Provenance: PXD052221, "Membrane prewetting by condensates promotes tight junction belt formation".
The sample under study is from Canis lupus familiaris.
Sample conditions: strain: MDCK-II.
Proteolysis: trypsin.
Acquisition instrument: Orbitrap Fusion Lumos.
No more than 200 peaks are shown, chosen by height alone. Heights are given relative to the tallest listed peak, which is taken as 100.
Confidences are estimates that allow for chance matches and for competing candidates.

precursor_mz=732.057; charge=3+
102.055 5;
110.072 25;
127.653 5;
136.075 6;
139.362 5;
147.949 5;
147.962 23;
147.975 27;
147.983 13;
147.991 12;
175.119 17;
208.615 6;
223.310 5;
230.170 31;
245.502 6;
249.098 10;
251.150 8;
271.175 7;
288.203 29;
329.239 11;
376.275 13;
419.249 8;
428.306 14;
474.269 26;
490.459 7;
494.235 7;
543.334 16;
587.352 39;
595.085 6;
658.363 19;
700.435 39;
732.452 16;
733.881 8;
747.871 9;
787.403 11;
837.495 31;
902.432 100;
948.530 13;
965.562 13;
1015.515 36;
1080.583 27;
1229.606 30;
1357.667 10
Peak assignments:
mz,ion
102.055,imm. E
110.072,imm. H
175.119,y1
230.170,whole tag
251.150,HL internal
271.175,y2-NH3
288.203,y2
329.239,b1
419.249,y7++
428.306,b2
474.269,y4
494.235,DQHL internal
543.334,b3
587.352,y5
658.363,b4
700.435,y6
747.871,b11++
787.403,b5
837.495,y7
902.432,b6
948.530,y8-NH3
965.562,y8
1015.515,b7
1080.583,y9
1229.606,b9
1357.667,b10
Proposed peptide: [TMT6plex]-VVDDEDLVDQHLIGELR - 0.99
Elemental formula: C92[13C]4H157N24[15N]O33; Intensity explained: 77%; Cleavages seen: 15 of 16